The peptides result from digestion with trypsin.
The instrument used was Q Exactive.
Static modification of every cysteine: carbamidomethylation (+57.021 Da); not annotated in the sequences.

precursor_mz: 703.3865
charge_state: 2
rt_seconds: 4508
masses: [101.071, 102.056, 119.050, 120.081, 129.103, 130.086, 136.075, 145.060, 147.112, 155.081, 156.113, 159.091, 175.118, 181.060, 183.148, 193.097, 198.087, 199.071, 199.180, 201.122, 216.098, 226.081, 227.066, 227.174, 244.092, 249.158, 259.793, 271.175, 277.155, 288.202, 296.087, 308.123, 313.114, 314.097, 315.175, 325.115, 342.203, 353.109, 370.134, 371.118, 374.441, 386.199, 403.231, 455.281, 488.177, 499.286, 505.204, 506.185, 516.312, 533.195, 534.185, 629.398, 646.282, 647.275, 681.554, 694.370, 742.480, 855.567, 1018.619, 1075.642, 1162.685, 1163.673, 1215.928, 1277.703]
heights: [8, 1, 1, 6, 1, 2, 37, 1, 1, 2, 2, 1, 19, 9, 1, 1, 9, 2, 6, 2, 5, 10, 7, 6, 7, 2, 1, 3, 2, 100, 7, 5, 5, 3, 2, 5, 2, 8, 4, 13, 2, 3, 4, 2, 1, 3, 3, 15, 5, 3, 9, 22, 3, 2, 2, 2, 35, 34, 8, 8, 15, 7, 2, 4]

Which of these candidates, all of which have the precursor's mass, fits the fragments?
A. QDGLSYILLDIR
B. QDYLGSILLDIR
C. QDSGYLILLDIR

C fits best.

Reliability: 99%
Identified fragments: 101.07 = a1; 136.08 = Imm-Y; 145.06 = SG internal; 175.12 = y1; 199.18 = LI-28 internal; 216.10 = a2; 226.08 = b2-18; 227.07 = b2-17; 227.17 = LI internal; 244.09 = b2; 249.16 = YL-28 internal; 271.18 = y2-17; 277.16 = YL internal; 288.20 = y2; 308.12 = SGY internal; 313.11 = b3-18; 314.10 = b3-17; 342.20 = LLD internal; 370.13 = b4-18; 371.12 = b4-17; 386.20 = y3-17; 403.23 = y3; 455.28 = ILLD internal; 499.29 = y4-17; 516.31 = y4; 533.20 = b5-18; 534.19 = b5-17; 629.40 = y5; 646.28 = b6-18; 647.28 = b6-17; 694.37 = p-18^2; 742.48 = y6; 855.57 = y7; 1018.62 = y8; 1075.64 = y9; 1162.69 = y10; 1277.70 = y11